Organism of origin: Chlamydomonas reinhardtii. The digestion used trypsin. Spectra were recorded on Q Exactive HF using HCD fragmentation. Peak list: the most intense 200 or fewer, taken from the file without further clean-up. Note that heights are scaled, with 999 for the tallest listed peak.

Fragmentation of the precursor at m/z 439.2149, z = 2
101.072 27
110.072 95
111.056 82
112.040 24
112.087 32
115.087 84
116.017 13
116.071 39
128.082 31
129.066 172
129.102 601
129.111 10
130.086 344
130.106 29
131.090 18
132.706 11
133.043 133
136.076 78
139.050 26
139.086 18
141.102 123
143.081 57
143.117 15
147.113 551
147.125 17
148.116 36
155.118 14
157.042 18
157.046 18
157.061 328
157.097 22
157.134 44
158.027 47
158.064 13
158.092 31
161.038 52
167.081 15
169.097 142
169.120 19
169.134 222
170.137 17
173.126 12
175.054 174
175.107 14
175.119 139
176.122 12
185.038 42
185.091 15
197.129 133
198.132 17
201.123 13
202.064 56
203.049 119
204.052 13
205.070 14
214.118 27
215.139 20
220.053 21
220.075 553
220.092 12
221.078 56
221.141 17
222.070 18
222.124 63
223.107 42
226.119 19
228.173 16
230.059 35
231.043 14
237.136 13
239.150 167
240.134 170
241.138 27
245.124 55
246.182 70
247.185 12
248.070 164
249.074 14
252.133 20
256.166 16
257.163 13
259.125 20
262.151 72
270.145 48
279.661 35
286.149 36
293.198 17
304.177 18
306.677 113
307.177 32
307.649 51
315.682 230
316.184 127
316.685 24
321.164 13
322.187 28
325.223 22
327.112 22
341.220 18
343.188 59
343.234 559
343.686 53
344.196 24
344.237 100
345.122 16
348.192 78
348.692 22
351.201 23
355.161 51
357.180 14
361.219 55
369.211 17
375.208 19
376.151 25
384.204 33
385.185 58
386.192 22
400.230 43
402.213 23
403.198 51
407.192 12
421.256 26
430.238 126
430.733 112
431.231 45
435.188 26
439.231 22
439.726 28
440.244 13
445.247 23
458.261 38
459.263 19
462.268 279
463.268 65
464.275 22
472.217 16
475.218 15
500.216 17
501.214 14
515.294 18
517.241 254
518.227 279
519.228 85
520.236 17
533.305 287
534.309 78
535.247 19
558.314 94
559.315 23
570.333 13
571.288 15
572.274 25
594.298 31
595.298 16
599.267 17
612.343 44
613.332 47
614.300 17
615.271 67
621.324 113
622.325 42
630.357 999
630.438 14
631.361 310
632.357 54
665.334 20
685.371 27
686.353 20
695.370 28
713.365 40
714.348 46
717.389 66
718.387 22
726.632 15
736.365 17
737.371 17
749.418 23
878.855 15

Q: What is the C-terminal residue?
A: R = arginine.

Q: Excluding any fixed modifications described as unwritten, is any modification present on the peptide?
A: Reportable modification: yes; carbamidomethylation on C1.

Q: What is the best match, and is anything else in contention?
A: C(cam)SPATVSR
Confidence: high, 99%

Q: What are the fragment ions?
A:
- 112.087: Imm-R-NH3
- 133.043: a1
- 158.092: y1-NH3
- 175.119: y1
- 176.122: y1 13C
- 220.075: a2
- 221.078: a2 13C
- 230.059: b2-H2O
- 245.124: y2-NH3
- 248.070: b2
- 249.074: b2 13C
- 252.133: int. PAT-H2O
- 262.151: y2
- 270.145: int. PAT
- 306.677: y6-H2O++
- 307.177: y6-H2O++ 13C
- 315.682: y6++
- 316.184: y6++ 13C
- 316.685: y6++ 13C2
- 327.112: b3-H2O
- 344.196: y3-NH3
- 345.122: b3
- 357.180: int. SPAT
- 361.219: y3
- 369.211: int. PATV
- 462.268: y4
- 463.268: y4 13C
- 464.275: y4 13C2
- 515.294: y5-H2O
- 533.305: y5
- 534.309: y5 13C
- 612.343: y6-H2O
- 613.332: y6-NH3
- 630.357: y6
- 631.361: y6 13C
- 717.389: y7
- 718.387: y7 13C

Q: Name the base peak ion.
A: Ion y6 is the peak at m/z 630.357: the last 6 residues (PATVSR), charge 1+.

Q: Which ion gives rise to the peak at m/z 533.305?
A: The peak at m/z 533.305 is y5: the last 5 residues (ATVSR), charge 1+.